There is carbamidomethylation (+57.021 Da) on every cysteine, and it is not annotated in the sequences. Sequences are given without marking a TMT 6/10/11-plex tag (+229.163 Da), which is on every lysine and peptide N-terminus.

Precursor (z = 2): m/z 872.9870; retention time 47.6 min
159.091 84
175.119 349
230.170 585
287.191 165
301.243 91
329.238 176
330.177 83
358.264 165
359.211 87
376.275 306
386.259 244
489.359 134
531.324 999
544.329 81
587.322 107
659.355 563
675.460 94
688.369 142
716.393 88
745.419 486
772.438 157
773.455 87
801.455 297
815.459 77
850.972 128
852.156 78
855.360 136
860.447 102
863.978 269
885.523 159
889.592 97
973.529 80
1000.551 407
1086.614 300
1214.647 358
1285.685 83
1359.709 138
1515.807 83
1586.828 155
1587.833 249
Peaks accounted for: 175.119 [y1] | 230.170 [intact tag] | 287.191 [b1] | 330.177 [y3-NH3] | 358.264 [a2] | 386.259 [b2] | 531.324 [y5] | 544.329 [b4] | 659.355 [b5] | 745.419 [y7] | 772.438 [b6] | 860.447 [y8] | 863.978 [p-H2O 2+] | 885.523 [b7] | 973.529 [y9] | 1000.551 [b8] | 1086.614 [y10] | 1214.647 [b10] | 1285.685 [b11] | 1359.709 [y13]
Call: GVGTDLIDVDALTAR, very high, 99%
Modified residues: only the fixed ones | Calculated monoisotopic mass: 1743.9570 Da | Error: +1.4 ppm | Explained intensity: 68% | Bond coverage: 10 of 14 | Neutral mass: 1743.959 Da | Residues the ladder does not order: G3-T4, V9-D10, L12-A14

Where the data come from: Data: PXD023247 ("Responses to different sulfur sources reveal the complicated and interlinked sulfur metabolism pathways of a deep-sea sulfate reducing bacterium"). Sample: Oceanidesulfovibrio marinus. Experimental condition: run type: fraction series; strain: CS1; material: cells. The enzyme used for digestion was trypsin. Run on Q Exactive Plus, fragmented with HCD.